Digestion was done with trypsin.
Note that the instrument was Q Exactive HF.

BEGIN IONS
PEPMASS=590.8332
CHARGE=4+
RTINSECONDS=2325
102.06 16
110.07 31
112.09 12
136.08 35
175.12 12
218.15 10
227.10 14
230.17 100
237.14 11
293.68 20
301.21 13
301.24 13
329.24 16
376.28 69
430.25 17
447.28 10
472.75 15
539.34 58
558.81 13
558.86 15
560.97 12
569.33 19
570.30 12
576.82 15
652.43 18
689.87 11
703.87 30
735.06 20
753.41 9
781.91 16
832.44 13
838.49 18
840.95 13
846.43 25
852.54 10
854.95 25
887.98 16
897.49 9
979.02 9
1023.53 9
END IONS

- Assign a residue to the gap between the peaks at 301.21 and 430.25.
  Measured gap 129.04 versus residue mass 129.04: a match to glutamate (E).

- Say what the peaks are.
  y1: 376.28
y2: 539.34
y3: 652.43
y5: 838.49
y14++: 887.98
b1: 301.21
b2: 430.25
b3++: 293.68
b7++: 472.75
b14++: 854.95
b14+++: 570.30
b3-NH3: 569.33
b5-NH3: 753.41
b11-NH3++: 703.87
b13-NH3++: 781.91
b14-NH3++: 846.43
int PE: 227.10
imm(E): 102.06
imm(R-NH3): 112.09
imm(Y): 136.08
tag ion: 230.17

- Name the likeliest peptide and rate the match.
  {"(+229.16)-AERPSSSPRPEVGELYK(+229.16)": 0.99}

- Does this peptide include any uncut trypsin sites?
  There are none.

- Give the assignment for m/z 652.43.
  The ion observed at m/z 652.43 is y3. It represents the last 3 residues (LYK), charge 1+.

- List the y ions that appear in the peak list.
  y1, y2, y3, y5 and y14.